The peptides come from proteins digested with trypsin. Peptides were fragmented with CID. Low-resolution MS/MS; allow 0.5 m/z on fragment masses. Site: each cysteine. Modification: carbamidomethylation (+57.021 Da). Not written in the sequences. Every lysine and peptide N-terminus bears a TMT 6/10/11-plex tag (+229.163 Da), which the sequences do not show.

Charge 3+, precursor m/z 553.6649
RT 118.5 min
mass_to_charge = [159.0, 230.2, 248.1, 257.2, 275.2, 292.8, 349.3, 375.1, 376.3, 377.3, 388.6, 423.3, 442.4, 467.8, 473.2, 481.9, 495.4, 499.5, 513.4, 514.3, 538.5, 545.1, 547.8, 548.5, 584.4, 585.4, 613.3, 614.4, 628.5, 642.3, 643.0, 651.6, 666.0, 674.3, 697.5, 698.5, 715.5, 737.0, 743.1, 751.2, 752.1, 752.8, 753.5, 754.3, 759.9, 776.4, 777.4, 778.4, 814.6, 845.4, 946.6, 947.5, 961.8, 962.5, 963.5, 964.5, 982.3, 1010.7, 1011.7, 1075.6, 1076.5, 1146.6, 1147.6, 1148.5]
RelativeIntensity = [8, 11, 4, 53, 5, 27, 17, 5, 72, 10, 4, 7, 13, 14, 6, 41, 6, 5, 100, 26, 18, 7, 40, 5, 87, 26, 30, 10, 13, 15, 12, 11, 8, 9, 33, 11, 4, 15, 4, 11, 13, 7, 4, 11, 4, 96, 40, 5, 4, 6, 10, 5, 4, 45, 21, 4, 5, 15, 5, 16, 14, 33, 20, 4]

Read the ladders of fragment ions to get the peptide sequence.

The 3+ precursor ion, m/z 553.6649, has neutral mass 1657.973 Da.

We read the y series from the C-terminus, starting from water plus a proton (19.018):
y1 376.3: +357.3 = K(+229.16)
y2 513.4: +137.1 = H
y3 584.4: +71.0 = A
y4 697.5: +113.1 = L/I
The whole peptide (MH+) lies 961.5 above the last y ion, matching an unassigned stretch

b series from the N-terminal end, starting value H+ (1.007):
b 499.5: +498.5 = possibly L/I + R, after taking off the terminal +229.16 (order not shown)
b 613.3: +113.8 = N
b 776.4: +163.1 = Y
b 962.5: +186.1 = W
b 1075.6: +113.1 = L/I
b 1146.6: +71.0 = A
From the last b ion to the whole peptide (MH+, less water): 494.4 = possibly H + K(+229.16) (order not shown)

Result: [gap 498.5]NYWLAHK, incomplete where a mass is shown. Leu and Ile weigh the same, so both are written L.

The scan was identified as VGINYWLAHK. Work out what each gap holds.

498.5: [+229.1629]-VGI, 498.337 by calculation
The peptide's calculated mass is 1657.971 Da.

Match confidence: 0.99
Peaks accounted for:
376.3  y1
513.4  y2
257.2  y2++
584.4  y3
292.8  y3++
697.5  y4
349.3  y4++
442.4  y5++
666.0  y9++
499.5  b3
613.3  b4
776.4  b5
388.6  b5++
962.5  b6
481.9  b6++
1075.6  b7
538.5  b7++
1146.6  b8
642.3  b9++
495.4  y2-H2O
547.8  precursor-H2O+++
159.0  immonium W
377.3  y1 isotope
514.3  y2 isotope
585.4  y3 isotope
614.4  b4 isotope
698.5  y4 isotope
777.4  b5 isotope
963.5  b6 isotope
1147.6  b8 isotope